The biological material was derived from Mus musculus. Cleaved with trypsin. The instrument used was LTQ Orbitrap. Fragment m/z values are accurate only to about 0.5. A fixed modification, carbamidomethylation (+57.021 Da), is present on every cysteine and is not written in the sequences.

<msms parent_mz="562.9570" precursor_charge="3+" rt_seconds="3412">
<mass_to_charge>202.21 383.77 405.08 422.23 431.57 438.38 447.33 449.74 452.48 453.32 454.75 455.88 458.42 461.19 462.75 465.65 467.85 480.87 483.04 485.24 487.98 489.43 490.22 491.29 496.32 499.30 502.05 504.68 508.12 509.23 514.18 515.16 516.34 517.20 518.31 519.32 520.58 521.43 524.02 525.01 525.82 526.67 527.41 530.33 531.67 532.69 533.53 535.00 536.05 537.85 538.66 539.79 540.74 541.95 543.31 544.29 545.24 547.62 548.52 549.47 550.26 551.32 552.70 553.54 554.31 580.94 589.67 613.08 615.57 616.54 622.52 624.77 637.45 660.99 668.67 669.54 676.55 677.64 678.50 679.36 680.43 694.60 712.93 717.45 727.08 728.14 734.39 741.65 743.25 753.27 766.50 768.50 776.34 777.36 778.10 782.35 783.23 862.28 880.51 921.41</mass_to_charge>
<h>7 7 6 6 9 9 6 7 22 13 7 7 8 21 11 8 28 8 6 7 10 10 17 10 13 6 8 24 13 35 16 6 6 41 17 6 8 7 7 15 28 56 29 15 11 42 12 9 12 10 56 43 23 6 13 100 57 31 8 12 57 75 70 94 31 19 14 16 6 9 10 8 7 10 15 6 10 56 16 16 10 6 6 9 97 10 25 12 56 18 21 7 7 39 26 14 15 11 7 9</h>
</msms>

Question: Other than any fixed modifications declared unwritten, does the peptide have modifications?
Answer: Yes; a heavy SILAC label on K17.

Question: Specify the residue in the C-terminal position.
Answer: K (lysine).

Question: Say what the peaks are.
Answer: 438.38 y4, 509.23 y5 +A, 622.52 y6 +L, 679.36 y7 +G, 766.50 y8 +S, 383.77 y8^2+, 467.85 y10^2+ +PA, 532.69 y11^2+ +E, 677.64 y14^2+ +GHP, 743.25 y15^2+ +M, 202.21 b2 +SN, 753.27 b7, 921.41 b9 +PA, 461.19 b9^2+, 504.68 b10^2+ +S, 589.67 b12^2+ +GL, 660.99 b14^2+ +AA, 717.45 b15^2+ +L, 580.94 y12^2+ or b12-18^2+

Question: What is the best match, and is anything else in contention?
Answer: SNMGHPEPASGLAALTK[Label:13C(6)] (confidence 0.99)

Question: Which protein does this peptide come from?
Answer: Fatty acid synthase (Fasn, P19096), residues 327 to 343.

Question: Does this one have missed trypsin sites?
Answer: There are none.